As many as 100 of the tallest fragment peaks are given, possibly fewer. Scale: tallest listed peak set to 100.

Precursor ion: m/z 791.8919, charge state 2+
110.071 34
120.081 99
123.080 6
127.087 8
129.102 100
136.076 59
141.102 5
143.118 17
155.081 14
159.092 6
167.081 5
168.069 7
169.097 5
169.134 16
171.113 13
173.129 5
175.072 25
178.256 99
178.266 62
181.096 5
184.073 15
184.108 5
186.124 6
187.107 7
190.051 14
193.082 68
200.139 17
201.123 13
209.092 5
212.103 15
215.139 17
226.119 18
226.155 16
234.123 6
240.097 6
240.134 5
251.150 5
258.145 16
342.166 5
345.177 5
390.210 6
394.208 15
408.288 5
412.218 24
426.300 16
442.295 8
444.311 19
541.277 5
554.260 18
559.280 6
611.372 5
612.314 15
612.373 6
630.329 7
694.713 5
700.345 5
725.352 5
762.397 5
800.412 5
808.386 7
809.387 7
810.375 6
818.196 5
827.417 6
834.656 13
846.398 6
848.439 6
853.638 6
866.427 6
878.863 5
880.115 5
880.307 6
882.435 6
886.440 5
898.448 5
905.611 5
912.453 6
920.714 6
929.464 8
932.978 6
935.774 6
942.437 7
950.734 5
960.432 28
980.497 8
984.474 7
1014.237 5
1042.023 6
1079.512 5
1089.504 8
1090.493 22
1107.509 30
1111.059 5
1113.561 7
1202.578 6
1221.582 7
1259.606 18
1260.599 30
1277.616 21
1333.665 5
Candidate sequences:
* GPGSLFASENFLGISS [99%]
PTMs: none; Molecular formula: C71H107N17O24; Calculated mass: 1581.7675 Da; Mass error: +1.1 ppm; Intensity explained: 35%; Cleavages seen: 9 of 15; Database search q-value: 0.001; Protein: Zinc finger CCCH domain-containing protein 7A (ZC3H7A, Q8IWR0); Precursor neutral mass: 1581.769 Da
Fragment matches: 120.081 (F immonium) | 127.087 (a2) | 155.081 (b2) | 175.072 (y2-H2O) | 184.108 (a3) | 193.082 (y2) | 212.103 (b3) | 240.134 (int(GSL-H2O)) | 258.145 (int(GSL)) | 345.177 (y4-H2O) | 394.208 (b5-H2O) | 412.218 (b5) | 541.277 (b6-H2O) | 612.314 (b7-H2O) | 630.329 (b7) | 846.398 (b9) | 866.427 (y8) | 942.437 (b10-H2O) | 1079.512 (a11) | 1089.504 (b11-H2O) | 1090.493 (b11-NH3) | 1107.509 (b11) | 1202.578 (b12-H2O) | 1259.606 (b13-H2O) | 1260.599 (b13-NH3) | 1277.616 (b13)

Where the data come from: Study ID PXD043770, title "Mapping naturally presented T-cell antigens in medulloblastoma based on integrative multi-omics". The biological source of the sample is Homo sapiens. Recorded for this sample: material: brain tumor tissue; clinical group: medulloblastoma; extract: HLA class II immunoprecipitation (Tü39 and L243). Undigested sample; no protease applied. Spectra were recorded on Orbitrap Fusion Lumos using HCD fragmentation.